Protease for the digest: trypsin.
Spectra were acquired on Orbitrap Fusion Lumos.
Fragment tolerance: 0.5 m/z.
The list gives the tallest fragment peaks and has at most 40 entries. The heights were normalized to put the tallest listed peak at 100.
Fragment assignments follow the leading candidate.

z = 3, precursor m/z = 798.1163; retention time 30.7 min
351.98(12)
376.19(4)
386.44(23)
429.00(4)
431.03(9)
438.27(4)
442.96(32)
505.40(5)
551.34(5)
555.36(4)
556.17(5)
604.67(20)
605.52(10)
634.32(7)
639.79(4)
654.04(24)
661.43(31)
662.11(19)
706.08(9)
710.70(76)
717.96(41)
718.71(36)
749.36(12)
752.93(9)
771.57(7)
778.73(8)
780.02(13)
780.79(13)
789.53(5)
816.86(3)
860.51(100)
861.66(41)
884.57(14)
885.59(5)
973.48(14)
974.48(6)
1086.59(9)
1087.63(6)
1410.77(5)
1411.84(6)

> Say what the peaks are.
351.98 b2++, 376.19 y1, 386.44 b3-H3PO4++, 431.03 y5++, 442.96 b4-H3PO4++, 505.40 y2, 555.36 b6-H3PO4++, 604.67 b6++ or b7-H3PO4++, 634.32 y3, 654.04 b7++, 661.43 b8-H3PO4++, 706.08 y10++, 710.70 b8++, 717.96 b9-H3PO4++, 771.57 b3-H3PO4, 860.51 y5, 861.66 y5 isotope, 884.57 b4-H3PO4, 885.59 b4-H3PO4 isotope, 973.48 y6, 974.48 y6 isotope, 1086.59 y7, 1087.63 y7 isotope, 1410.77 y10, 1411.84 y10 isotope

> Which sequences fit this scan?
[+229.1629]-K[+229.1629]DS[+79.9663]IPQVLLPEEEK[+229.1629] [firm]

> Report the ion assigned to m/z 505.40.
m/z 505.40 is y2: the last 2 residues (EK), charge 1+.

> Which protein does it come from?
Rho guanine nucleotide exchange factor 6 (ARHGEF6, Q15052), residues 682 to 695.